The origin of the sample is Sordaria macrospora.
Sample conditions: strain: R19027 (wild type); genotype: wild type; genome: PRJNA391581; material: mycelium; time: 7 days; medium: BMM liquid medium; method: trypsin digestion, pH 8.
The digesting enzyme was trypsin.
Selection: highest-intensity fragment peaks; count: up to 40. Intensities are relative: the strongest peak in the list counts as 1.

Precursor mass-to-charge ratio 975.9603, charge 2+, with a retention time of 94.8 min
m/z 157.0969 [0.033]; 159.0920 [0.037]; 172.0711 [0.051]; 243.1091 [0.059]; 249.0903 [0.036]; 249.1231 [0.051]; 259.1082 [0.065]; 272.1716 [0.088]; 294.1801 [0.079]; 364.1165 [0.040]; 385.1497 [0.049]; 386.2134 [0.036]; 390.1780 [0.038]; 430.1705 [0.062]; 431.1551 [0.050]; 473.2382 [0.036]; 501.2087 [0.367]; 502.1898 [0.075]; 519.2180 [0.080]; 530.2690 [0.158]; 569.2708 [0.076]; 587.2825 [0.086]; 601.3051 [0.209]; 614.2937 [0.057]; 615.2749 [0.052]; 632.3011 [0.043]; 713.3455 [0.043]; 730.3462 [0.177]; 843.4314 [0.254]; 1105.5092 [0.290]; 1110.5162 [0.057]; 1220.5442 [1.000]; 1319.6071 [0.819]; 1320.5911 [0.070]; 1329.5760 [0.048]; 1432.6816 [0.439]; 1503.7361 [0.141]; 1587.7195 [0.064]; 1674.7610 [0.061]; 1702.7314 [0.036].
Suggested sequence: EFGNALVDMMLEAGSNPR
P(correct): 0.99
Alternative assignments: n/a
Mass error: +4.4 ppm
Intensity explained: 85%
Backbone bonds with an ion: 11 of 17
From protein: Ankyrin repeat protein (SMACR_01268, A0A8S8ZSJ3)
Precursor neutral mass: 1949.906 Da
Residues the ladder does not order: E1-N4, G14-S15, P17-R18
Labelled peaks: {"int GN": 172.0711, "int GNA": 243.1091, "a2": 249.1231, "b2-18": 259.1082, "y2": 272.1716, "y3": 386.2134, "int FGNA": 390.1780, "b4-18": 430.1705, "b4-17": 431.1551, "b5-18": 501.2087, "b5-17": 502.1898, "b5": 519.2180, "y5": 530.2690, "y6": 601.3051, "b6-18": 614.2937, "b6-17": 615.2749, "b6": 632.3011, "y7": 730.3462, "y8": 843.4314, "y10": 1105.5092, "y11": 1220.5442, "y12": 1319.6071, "y13": 1432.6816, "y14": 1503.7361}